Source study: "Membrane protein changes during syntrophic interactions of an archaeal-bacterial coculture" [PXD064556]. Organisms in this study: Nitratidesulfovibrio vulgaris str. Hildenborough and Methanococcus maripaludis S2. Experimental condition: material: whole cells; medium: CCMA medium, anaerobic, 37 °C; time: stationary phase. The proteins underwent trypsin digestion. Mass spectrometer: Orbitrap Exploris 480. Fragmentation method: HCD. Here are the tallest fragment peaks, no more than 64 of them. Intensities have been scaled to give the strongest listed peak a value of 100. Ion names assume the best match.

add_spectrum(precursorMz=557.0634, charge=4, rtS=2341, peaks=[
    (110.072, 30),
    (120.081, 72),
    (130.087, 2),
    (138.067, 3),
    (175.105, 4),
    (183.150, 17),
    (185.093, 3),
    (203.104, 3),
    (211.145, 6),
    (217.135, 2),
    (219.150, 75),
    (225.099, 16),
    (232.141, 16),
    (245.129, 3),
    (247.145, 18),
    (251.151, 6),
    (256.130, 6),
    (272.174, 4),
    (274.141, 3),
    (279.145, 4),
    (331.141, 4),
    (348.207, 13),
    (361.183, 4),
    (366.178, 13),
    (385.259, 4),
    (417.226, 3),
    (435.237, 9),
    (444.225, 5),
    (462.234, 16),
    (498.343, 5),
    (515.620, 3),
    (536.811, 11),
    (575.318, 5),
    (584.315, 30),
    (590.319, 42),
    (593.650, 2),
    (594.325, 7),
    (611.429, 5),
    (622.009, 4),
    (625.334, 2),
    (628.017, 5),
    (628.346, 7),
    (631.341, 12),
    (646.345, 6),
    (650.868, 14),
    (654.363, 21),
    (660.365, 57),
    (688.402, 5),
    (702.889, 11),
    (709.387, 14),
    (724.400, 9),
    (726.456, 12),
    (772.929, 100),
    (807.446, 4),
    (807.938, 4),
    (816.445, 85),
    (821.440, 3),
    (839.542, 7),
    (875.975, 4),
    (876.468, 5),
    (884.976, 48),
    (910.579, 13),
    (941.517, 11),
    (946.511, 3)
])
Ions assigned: 232.141 [y2 +GR] | 361.183 [y3 +E] | 462.234 [y4 +T] | 575.318 [y5 +I] | 688.402 [y6 +L] | 536.811 [y9++ +RVE] | 594.325 [y10++ +D] | 650.868 [y11++ +I] | 724.400 [y12++ +F] | 772.929 [y13++ +P] | 515.620 [y13+++] | 816.445 [y14++ +S] | 884.976 [y15++ +H] | 590.319 [y15+++] | 941.517 [y16++ +L] | 628.017 [y16+++] | 660.365 [y17+++ +P] | 709.387 [y18+++ +F] | 247.145 [b2 +VF] | 444.225 [y4-H2O] | 807.446 [y14-H2O++] | 807.938 [y14-NH3++] | 875.975 [y15-H2O++] | 876.468 [y15-NH3++] | 219.150 [a2] | 183.150 [internal PL-CO] | 185.093 [internal SP] | 211.145 [internal PL] | 217.135 [internal FP-CO] | 225.099 [internal HS] | 245.129 [internal FP] | 251.151 [internal LH] | 348.207 [internal PLH] | 435.237 [internal PLHS] | 110.072 [immonium H] | 120.081 [immonium F] | 628.346 [y16+++ isotope]
Sequences that fit:
#1 VFPLHSPFIDRVELITEGR - confident
PTMs: none
Molecular formula: C103H161N27O28
Monoisotopic mass: 2224.2004 Da
Matched intensity: 80%
Bond coverage: 15 of 18
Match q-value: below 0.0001
Observed mass: 2224.224 Da
Residues the ladder does not order: R11-E13, G18-R19